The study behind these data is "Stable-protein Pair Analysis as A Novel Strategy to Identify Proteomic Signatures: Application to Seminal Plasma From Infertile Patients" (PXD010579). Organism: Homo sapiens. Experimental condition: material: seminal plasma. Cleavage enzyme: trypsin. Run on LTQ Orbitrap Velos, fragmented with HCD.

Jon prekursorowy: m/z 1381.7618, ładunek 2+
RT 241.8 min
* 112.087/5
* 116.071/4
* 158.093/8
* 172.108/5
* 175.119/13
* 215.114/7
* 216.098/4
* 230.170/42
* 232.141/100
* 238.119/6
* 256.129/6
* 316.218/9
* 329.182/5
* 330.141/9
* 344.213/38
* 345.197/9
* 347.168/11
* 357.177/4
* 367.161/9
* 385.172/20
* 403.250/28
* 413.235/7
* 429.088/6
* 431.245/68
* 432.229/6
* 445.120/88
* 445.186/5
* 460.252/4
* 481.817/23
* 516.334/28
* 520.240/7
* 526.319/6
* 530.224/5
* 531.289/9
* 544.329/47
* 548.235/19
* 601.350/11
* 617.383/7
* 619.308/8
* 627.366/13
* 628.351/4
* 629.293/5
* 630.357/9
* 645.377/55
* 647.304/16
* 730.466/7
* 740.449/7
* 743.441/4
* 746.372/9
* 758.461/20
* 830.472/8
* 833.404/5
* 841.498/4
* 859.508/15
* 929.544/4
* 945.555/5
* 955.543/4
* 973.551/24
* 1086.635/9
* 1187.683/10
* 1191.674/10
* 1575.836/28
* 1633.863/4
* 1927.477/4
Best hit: (+229.16)-NSITLTNLTPGTEYVVSIVALN(+0.98)GR
ID confidence: almost certain
Molecular formula: C119[13C]4H205N30[15N]O40 | Theoretical neutral mass: 2761.5065 Da | Mass error: +0.9 ppm | Explained intensity: 78% | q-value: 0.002 | Protein: Fibronectin (FN1, P02751) | Protein's organism: Homo sapiens | Precursor neutral mass: 2761.509 Da | Stretches of unproven order: P10-E13, Y14-V15
Matched peaks: 175.119 -> y1, 232.141 -> y2, 347.168 -> y3, 460.252 -> y4, 531.289 -> y5, 630.357 -> y6, 743.441 -> y7, 830.472 -> y8, 929.544 -> y9, 1191.674 -> y11, 1575.836 -> y15, 344.213 -> b1, 431.245 -> b2, 544.329 -> b3, 645.377 -> b4, 758.461 -> b5, 859.508 -> b6, 973.551 -> b7, 1086.635 -> b8, 1187.683 -> b9, 158.093 -> y1-NH3, 215.114 -> y2-NH3, 330.141 -> y3-NH3, 413.235 -> b2-H2O, 526.319 -> b3-H2O, 627.366 -> b4-H2O, 628.351 -> b4-NH3, 740.449 -> b5-H2O, 841.498 -> b6-H2O, 955.543 -> b7-H2O, 316.218 -> a1, 403.250 -> a2, 516.334 -> a3, 617.383 -> a4, 730.466 -> a5, 945.555 -> a7, 216.098 -> internal-TN, 238.119 -> internal-TPG-H2O, 256.129 -> internal-TPG, 329.182 -> internal-LTN, 357.177 -> internal-TPGT, 385.172 -> internal-PGTE, 548.235 -> internal-PGTEY, 647.304 -> internal-PGTEYV, 112.087 -> Imm-R-NH3, 230.170 -> tag ion